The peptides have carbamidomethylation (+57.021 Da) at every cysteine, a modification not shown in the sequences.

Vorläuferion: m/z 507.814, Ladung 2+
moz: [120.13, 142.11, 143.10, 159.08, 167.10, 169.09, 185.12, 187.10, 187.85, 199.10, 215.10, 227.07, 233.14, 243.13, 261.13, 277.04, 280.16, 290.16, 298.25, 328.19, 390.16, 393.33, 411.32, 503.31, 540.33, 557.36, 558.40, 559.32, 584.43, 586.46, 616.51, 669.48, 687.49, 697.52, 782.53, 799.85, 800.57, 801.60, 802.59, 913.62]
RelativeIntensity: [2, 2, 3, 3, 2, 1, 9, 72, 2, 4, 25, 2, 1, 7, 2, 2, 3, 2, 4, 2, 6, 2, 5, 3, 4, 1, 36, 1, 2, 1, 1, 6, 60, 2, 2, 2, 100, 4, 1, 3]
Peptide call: TLIEFLLR(+10.01), probability 99%
Modified residues: a heavy SILAC label on R8
Bonds covered: 7 of 7
Protein: Cytosol aminopeptidase (LAP3, P28838)
Residues: 506-513
Species: Homo sapiens
Neutral mass: 1013.613 Da
Order not shown by the fragments: none
Annotation: {"120.13": "Imm-F", "185.12": "y1", "187.10": "a2", "215.10": "b2", "298.25": "y2", "328.19": "b3", "393.33": "y3-H2O", "411.32": "y3", "540.33": "y4-H2O", "558.40": "y4", "559.32": "y4 13C", "669.48": "y5-H2O", "687.49": "y5", "782.53": "y6-H2O", "800.57": "y6", "801.60": "y6 13C", "913.62": "y7"}

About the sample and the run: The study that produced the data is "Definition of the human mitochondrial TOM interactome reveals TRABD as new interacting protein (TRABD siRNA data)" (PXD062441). Organism(s): Homo sapiens. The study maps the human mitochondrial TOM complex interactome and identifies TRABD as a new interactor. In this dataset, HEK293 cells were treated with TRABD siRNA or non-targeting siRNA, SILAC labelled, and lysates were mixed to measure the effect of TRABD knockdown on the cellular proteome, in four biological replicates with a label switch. Proteolytic enzyme: trypsin. Instrument: Orbitrap Ascend; fragmentation: HCD. Fragment tolerance: 0.5 m/z.